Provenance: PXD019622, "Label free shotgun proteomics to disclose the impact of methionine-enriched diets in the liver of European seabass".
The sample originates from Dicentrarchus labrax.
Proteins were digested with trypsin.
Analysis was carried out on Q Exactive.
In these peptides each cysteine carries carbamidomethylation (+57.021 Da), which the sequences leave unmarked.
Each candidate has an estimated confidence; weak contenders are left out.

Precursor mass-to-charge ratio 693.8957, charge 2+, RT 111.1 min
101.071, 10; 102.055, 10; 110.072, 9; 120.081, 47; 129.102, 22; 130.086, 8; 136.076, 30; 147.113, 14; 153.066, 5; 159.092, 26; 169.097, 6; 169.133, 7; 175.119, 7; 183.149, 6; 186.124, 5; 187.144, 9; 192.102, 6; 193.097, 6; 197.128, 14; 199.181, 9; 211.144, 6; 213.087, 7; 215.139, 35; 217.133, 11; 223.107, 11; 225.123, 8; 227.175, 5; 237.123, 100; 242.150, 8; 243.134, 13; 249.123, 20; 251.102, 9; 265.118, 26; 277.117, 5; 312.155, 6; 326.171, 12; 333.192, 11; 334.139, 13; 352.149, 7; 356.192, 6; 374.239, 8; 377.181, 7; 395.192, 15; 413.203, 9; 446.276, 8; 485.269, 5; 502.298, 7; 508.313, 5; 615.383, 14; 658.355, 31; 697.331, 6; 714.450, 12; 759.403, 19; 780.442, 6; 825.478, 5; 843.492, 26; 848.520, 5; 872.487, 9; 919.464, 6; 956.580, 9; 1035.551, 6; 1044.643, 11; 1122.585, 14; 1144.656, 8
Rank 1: ELSTIEVLQNLK
Probability correct: 99%
Runners-up: none found
Chemical formula: C61H107N15O21
Precursor mass error: +0.2 ppm
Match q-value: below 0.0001
Protein match: Acidic leucine-rich nuclear phosphoprotein 32 family member (LOC127372607, A0A8C4NZ68)
Location: 102-113
Precursor neutral mass: 1385.777 Da
Interpreted peaks: 101.071 immonium Q; 102.055 a(1); 129.102 y(1)-H2O; 130.086 y(1)-NH3; 147.113 y(1); 215.139 a(2); 225.123 b(2)-H2O; 243.134 b(2); 312.155 b(3)-H2O; 356.192 internal LQN; 374.239 y(3); 413.203 b(4)-H2O; 485.269 y(4)-NH3; 502.298 y(4); 615.383 y(5); 714.450 y(6); 825.478 y(7)-H2O; 843.492 y(7); 956.580 y(8); 1144.656 y(10)
Probable co-eluting peptide: TYSYLTPDLWK/2 at m/z 693.85, with 265.118 b(2); 333.192 y(2); 352.149 b(3); 446.276 y(3); 658.355 y(5); 759.403 y(6); 872.487 y(7); 1035.551 y(8); 1122.585 y(9)